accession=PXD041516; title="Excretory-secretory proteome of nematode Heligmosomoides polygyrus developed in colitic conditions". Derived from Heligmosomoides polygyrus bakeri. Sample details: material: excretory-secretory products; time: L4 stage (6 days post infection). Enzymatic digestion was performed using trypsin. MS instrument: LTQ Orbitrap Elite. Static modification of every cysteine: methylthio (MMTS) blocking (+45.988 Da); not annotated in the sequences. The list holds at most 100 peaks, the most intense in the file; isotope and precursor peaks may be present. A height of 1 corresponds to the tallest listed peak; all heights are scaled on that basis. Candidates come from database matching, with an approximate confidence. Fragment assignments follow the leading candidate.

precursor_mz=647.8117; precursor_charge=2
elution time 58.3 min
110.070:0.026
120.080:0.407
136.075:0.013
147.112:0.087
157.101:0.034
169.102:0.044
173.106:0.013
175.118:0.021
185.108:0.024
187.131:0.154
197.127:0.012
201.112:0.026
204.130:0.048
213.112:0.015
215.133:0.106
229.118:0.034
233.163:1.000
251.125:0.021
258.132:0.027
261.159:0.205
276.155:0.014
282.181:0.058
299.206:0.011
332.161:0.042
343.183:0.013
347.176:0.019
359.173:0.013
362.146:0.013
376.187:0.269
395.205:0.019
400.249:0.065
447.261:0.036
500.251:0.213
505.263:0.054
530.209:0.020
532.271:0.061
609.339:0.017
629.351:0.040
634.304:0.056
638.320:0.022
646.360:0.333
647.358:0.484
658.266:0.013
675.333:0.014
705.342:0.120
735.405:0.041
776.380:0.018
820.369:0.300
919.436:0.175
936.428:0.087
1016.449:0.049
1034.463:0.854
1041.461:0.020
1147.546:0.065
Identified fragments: 147.112 (y1) | 276.155 (y2) | 505.263 (y4) | 634.304 (y5) | 705.342 (y6) | 820.369 (y7) | 919.436 (y8) | 1034.463 (y9) | 1147.546 (y10) | 261.159 (b2) | 376.187 (b3) | 1016.449 (y9-H2O) | 233.163 (a2) | 229.118 (int(ID)) | 120.080 (Imm-F)
Sequence: FIDVDAEQTEK (firm, 99%)
Bonds covered: 9 of 10; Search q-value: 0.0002